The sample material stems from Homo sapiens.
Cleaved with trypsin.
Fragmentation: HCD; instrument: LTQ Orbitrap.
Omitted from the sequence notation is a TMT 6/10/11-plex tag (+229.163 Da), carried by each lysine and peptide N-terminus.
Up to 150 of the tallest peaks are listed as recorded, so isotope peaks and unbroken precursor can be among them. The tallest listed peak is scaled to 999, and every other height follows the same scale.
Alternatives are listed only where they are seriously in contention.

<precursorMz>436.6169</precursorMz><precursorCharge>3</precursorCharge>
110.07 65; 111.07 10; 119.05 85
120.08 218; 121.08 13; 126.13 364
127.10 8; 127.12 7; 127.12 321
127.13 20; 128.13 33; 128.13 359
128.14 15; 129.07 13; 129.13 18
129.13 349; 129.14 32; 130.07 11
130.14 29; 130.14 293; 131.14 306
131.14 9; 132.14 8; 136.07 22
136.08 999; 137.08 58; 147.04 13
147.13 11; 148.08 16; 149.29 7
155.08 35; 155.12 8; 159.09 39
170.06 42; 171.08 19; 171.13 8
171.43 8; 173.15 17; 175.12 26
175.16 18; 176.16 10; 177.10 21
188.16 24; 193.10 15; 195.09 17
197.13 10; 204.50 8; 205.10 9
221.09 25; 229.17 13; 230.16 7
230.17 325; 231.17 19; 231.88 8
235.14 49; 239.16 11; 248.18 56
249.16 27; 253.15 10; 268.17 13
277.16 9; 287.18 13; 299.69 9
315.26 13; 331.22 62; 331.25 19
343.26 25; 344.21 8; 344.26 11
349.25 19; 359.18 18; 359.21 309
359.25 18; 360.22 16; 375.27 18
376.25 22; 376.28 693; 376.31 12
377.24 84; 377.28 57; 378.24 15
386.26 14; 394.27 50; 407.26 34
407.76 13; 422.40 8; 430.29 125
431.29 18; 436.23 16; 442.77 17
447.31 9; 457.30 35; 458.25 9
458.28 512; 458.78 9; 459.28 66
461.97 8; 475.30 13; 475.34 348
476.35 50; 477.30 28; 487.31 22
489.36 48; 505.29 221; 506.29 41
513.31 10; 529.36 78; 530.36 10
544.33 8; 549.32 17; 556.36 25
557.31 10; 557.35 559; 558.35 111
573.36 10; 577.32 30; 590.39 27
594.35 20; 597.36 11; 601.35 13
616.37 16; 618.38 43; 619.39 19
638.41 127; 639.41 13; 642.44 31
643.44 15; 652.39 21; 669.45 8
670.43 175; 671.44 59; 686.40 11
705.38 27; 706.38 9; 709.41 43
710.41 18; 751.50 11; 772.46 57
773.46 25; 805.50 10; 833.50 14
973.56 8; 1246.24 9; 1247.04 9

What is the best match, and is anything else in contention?
* EVVLYVK, very strong

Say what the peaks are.
- y1, 376.28
- y2, 475.34
- y3, 638.41
- y4, 751.50
- y4(2+), 376.25
- b1, 359.21
- b2, 458.28
- b3, 557.35
- b4, 670.43
- b5, 833.50
- y1-17, 359.25
- a1, 331.22
- a2, 430.29
- a3, 529.36
- a4, 642.44
- a5, 805.50
- LY-28 internal, 249.16
- LY internal, 277.16
- Imm-Y, 136.08
- whole tag, 230.17
- reporter, 126.13
- reporter, 127.12
- reporter, 127.12
- reporter, 127.13
- reporter, 128.13
- reporter, 128.13
- reporter, 128.14
- reporter, 129.13
- reporter, 129.13
- reporter, 129.14
- reporter, 130.14
- reporter, 130.14
- reporter, 131.14
- reporter, 131.14
- reporter isotope, 132.14
- Imm-Y isotope, 137.08
- whole tag isotope, 231.17
- b1 isotope, 360.22
- y1 isotope, 377.28
- a2 isotope, 431.29
- b2 isotope, 459.28
- y2 isotope, 476.35
- a3 isotope, 530.36
- b3 isotope, 558.35
- y3 isotope, 639.41
- a4 isotope, 643.44
- b4 isotope, 671.44

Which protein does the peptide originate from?
eIF5-mimic protein 1 (BZW2, Q9Y6E2), residues 274 to 280.

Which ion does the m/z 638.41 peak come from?
m/z 638.41 is due to y3, that is, the last 3 residues (YVK), charge 1+.

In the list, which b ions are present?
b1, b2, b3, b4 and b5.